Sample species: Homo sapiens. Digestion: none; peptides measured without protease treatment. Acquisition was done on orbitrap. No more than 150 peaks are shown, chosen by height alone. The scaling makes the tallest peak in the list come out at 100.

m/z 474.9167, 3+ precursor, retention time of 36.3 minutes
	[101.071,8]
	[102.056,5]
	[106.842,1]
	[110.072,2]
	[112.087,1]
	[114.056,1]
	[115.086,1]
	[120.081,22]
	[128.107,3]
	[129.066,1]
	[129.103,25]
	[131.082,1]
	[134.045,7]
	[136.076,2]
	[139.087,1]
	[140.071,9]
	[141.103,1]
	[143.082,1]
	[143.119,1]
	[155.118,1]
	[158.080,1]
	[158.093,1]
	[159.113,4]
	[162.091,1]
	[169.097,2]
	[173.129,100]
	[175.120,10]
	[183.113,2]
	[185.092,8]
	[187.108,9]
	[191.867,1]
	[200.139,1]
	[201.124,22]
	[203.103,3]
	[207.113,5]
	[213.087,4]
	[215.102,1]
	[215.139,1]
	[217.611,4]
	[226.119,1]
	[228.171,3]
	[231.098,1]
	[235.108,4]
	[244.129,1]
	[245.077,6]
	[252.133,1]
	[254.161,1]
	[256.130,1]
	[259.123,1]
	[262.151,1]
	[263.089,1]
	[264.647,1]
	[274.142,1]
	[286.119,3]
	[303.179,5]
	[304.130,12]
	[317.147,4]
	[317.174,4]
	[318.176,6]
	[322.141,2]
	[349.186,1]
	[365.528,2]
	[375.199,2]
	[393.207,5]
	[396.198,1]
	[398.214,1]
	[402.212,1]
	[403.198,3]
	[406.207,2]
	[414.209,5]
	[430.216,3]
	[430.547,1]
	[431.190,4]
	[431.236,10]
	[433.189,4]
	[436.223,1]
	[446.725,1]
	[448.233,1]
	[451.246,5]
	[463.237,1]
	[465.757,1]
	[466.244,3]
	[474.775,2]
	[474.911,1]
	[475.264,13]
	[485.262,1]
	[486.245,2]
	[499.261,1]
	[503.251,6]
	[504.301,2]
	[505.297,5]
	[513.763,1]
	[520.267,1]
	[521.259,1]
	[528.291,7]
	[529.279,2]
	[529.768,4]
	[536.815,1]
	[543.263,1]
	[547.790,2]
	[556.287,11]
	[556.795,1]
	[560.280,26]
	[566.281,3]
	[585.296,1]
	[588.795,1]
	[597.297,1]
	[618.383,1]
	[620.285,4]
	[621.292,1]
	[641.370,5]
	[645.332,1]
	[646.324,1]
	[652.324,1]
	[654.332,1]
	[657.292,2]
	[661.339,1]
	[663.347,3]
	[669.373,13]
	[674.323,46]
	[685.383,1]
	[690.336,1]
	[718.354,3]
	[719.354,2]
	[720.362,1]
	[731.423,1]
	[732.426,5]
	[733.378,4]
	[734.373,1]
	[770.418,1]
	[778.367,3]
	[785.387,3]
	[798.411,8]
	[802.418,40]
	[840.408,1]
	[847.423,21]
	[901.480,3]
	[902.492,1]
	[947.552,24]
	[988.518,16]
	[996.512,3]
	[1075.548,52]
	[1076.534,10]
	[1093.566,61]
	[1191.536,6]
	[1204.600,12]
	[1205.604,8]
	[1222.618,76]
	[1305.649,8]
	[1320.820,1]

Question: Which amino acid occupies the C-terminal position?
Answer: R, arginine.

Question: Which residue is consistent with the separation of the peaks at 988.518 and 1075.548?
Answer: Delta = 87.030; match: serine (S) (residue mass 87.032).

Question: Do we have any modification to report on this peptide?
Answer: No.

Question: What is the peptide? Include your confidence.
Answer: TVFSSVKNGPGSSR
Match probability: 0.99

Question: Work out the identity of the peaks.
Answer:
m/z 112.087: imm(R-NH3)
m/z 120.081: imm(F)
m/z 158.093: y1-NH3
m/z 159.113: internal SV-CO
m/z 169.097: internal SV-H2O
m/z 173.129: a2
m/z 175.120: y1
m/z 183.113: b2-H2O
m/z 187.108: internal SV
m/z 201.124: b2
m/z 207.113: internal FS-CO
m/z 228.171: internal VK
m/z 235.108: internal FS
m/z 252.133: y5 2+
m/z 256.130: internal SSV-H2O
m/z 262.151: y2
m/z 274.142: internal SSV
m/z 304.130: internal FSS-H2O
m/z 322.141: internal FSS
m/z 349.186: y3
m/z 406.207: y4
m/z 451.246: y9 2+
m/z 486.245: y10-NH3 2+
m/z 529.768: y11-NH3 2+
m/z 560.280: y6
m/z 657.292: y7-NH3
m/z 661.339: y13 2+
m/z 674.323: y7
m/z 785.387: y8-NH3
m/z 802.418: y8
m/z 901.480: y9
m/z 988.518: y10
m/z 1075.548: y11
m/z 1204.600: y12-H2O
m/z 1205.604: y12-H2O M+1
m/z 1222.618: y12

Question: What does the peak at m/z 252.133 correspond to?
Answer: The peak at m/z 252.133 is y5 2+: the last 5 residues (PGSSR), charge 2+.

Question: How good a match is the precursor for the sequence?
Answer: The calculated m/z comes out at 474.9160, for an error of +1.4 ppm.

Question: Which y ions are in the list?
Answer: y1, y2, y3, y4, y5, y6, y7, y8, y9, y10, y11, y12 and y13.

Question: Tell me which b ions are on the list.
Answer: b2.